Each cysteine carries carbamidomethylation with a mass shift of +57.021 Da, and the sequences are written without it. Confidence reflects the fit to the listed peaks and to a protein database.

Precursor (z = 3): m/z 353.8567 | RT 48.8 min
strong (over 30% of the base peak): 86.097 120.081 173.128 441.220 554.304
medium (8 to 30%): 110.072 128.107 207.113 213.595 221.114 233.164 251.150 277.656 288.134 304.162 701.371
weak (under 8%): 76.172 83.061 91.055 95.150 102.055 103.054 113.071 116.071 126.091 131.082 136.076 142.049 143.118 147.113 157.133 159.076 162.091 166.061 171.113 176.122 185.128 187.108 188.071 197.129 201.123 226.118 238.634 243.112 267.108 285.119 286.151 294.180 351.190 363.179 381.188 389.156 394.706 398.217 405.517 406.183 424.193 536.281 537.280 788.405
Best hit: SLASFLHER
Match probability: 99%
Alternatives: none
PTMs: none
Backbone bonds with an ion: 6 of 8
Protein match: Carboxypeptidase S (CPS1, P27614)
Protein's organism: Saccharomyces cerevisiae
Precursor neutral mass: 1058.548 Da
Specificity: one end was not made by the enzyme
What each peak is: 86.10 imm(L/I) | 102.06 imm(E) | 110.07 imm(H) | 120.08 imm(F) | 131.08 int AS-CO | 157.13 int LA-CO | 159.08 int AS | 173.13 a2 | 185.13 int LA | 201.12 b2 | 221.11 y3^2 | 251.15 int LH | 267.11 int HE | 277.66 y4^2 | 286.15 y2-H2O | 304.16 y2 | 351.19 y5^2 | 394.71 y6^2 | 398.22 int FLH | 424.19 y3-NH3 | 441.22 y3 | 537.28 y4-NH3 | 554.30 y4 | 701.37 y5 | 788.41 y6

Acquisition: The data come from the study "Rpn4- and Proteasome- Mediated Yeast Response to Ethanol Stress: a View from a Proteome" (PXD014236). Origin (species): Saccharomyces cerevisiae. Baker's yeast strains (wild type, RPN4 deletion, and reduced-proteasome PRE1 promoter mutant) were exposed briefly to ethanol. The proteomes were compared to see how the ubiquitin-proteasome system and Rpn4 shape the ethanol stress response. Recorded for this sample: medium: YPD. Digestion was done with trypsin. The peptides were measured on Q Exactive HF.